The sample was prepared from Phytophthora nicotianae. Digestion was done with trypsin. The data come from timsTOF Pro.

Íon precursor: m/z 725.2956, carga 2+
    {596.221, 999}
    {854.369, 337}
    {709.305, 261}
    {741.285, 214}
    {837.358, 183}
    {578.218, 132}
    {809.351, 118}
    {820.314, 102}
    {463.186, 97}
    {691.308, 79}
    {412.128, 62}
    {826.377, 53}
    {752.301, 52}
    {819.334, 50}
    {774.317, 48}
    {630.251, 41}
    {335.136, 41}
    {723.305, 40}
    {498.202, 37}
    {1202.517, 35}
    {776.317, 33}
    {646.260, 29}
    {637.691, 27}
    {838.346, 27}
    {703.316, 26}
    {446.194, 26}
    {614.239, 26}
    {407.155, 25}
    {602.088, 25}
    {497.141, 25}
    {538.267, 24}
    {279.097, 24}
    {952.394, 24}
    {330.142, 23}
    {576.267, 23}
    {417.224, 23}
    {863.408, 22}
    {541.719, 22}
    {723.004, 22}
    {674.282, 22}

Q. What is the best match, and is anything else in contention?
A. GYNYDQIPSYDD, probability 0.99

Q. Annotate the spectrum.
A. 596.22 y5 | 709.31 y6 | 837.36 y7 | 952.39 y8 | 335.14 b3 | 498.20 b4 | 741.29 b6 | 854.37 b7 | 826.38 a7 | 279.10 internal YD | 407.16 internal YDQ | 463.19 internal PSYD

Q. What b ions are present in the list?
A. b3, b4, b6 and b7.

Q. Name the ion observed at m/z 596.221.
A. At m/z 596.221: y5, corresponding to the last 5 residues (PSYDD), charge 1+.